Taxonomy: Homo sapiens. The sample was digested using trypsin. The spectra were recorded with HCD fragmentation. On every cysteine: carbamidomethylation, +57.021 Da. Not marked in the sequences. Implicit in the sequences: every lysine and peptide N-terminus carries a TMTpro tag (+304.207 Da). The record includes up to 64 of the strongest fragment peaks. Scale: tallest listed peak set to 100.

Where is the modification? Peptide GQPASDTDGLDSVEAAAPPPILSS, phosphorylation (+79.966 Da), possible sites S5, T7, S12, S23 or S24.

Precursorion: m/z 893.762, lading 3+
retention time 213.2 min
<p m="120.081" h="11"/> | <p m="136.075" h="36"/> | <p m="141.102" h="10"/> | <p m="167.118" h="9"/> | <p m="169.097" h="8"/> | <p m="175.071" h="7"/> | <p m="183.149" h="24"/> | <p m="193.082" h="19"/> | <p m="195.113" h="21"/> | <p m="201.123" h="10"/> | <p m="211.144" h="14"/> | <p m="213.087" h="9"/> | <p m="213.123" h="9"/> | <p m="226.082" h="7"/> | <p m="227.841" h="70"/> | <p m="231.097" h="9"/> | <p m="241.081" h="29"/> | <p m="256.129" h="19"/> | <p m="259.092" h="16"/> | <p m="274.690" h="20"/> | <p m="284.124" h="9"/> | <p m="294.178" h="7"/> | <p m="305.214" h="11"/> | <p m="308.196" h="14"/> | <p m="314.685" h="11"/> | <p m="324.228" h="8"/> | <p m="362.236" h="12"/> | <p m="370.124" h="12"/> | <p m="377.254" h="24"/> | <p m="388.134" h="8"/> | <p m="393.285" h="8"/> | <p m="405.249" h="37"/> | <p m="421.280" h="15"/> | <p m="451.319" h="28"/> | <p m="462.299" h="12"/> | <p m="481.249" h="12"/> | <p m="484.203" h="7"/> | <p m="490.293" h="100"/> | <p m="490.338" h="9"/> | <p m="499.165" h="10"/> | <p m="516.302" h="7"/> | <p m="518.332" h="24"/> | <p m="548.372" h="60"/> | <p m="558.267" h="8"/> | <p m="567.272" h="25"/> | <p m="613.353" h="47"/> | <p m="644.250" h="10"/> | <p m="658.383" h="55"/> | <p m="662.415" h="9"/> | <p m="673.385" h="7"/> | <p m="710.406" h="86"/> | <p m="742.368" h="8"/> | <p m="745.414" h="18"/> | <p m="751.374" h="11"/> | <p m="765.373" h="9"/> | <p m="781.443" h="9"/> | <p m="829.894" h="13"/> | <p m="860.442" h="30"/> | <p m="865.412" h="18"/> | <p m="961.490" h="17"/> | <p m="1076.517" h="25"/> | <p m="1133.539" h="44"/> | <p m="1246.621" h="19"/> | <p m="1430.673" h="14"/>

Evidence: b_8 at 1076.517, b_9 at 1133.539 and b_10 at 1246.621. Fits S12. Does not fit T7. On the basis of b_6 at 860.442, b_8 at 1076.517 and b_9 at 1133.539, the site that fits is S12, not S5. With the modification on S12 there is a fit to y_2 at 193.082, y_6 at 613.353 and y_7 at 710.406; with it on S23 there is not. The site is S12, that is, GQPASDTDGLDS(ph)VEAAAPPPILSS.

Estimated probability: 99%
Explained peaks: {"b_2": 490.293, "y_7": 710.406, "b_4": 658.383, "y_6": 613.353, "b_9": 1133.539, "int PPPI": 405.249, "b_6": 860.442, "b_8": 1076.517, "int PI-28": 183.149, "int PPPIL": 518.332, "int PP": 195.113, "y_2": 193.082, "int PAS": 256.129, "b_10": 1246.621, "b_5": 745.414, "b_7": 961.490, "int PPIL": 421.280, "int PPI": 308.196, "b_12-98": 1430.673, "int PI": 211.144, "a_2": 462.299, "b_1": 362.236, "whole tag": 305.214, "int PA-28": 141.102, "int LS": 201.123, "y_8": 781.443, "int PP-28": 167.118, "int PIL": 324.228, "int PA": 169.097, "y_2-18": 175.071, "y_5": 516.302}